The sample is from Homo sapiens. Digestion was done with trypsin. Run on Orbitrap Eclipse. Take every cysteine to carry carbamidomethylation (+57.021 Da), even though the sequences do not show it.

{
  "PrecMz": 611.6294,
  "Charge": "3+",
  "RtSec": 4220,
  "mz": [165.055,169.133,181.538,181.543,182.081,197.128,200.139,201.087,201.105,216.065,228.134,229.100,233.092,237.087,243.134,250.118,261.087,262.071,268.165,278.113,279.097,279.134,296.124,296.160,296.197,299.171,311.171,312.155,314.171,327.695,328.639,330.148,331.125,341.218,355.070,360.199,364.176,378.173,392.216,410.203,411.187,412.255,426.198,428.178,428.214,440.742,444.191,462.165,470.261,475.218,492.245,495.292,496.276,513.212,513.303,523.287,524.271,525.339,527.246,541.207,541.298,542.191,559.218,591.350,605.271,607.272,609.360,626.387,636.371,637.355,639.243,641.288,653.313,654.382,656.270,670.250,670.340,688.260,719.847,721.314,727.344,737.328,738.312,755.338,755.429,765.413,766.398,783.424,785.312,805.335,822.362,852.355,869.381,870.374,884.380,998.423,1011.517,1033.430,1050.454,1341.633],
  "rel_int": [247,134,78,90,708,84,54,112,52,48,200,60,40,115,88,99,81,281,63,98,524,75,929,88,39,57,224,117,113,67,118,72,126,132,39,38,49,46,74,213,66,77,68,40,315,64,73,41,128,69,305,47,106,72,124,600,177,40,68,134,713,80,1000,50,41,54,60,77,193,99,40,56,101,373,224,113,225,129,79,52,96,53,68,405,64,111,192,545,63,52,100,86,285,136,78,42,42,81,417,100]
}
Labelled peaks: 559.218 -> internal-PMTND | 296.124 -> y2 | 541.298 -> b5 | 182.081 -> y1 | 523.287 -> b5-H2O | 783.424 -> b7 | 279.097 -> y2-NH3 | 1050.454 -> y9 | 654.382 -> b6 | 428.214 -> b4 | 492.245 -> y4 | 656.270 -> internal-PMTNDP | 311.171 -> internal-PVN | 410.203 -> b4-H2O | 228.134 -> internal-IN | 636.371 -> b6-H2O | 766.398 -> b7-NH3 | 524.271 -> b5-NH3 | 169.133 -> internal-PV-CO | 341.218 -> internal-INL | 470.261 -> internal-NLLE | 331.125 -> internal-TND | 513.303 -> a5 | 312.155 -> internal-DPV | 314.171 -> b3 | 201.087 -> b2 | 765.413 -> b7-H2O | 1341.633 -> b12 | 822.362 -> y7 | 637.355 -> b6-NH3 | 278.113 -> y2-H2O | 243.134 -> internal-LE | 296.160 -> b3-H2O | 197.128 -> internal-PV | 1033.430 -> y9-NH3 | 626.387 -> a6 | 412.255 -> internal-AINL | 444.191 -> internal-PMTN | 330.148 -> internal-PMT | 475.218 -> y4-NH3 | 426.198 -> internal-NDPV | 411.187 -> b4-NH3 | 755.429 -> a7 | 229.100 -> internal-PM | 299.171 -> internal-AIN | 200.139 -> internal-IN-CO | 607.272 -> y5 | 721.314 -> y6 | 201.105 -> internal-PM-CO | 805.335 -> y7-NH3 | 1011.517 -> b9 | 462.165 -> internal-MTND | 428.178 -> internal-TNDP
Call: EAINLLEPMTNDPVNY
Assignment confidence: almost certain
Modified residues: none; Formula: C80H125N19O28S; Error: +0.1 ppm; Backbone bonds with an ion: 12 of 15; Organism: Homo sapiens; Order not fixed by the main ion series: E1-A2, P8-M9, P13-V14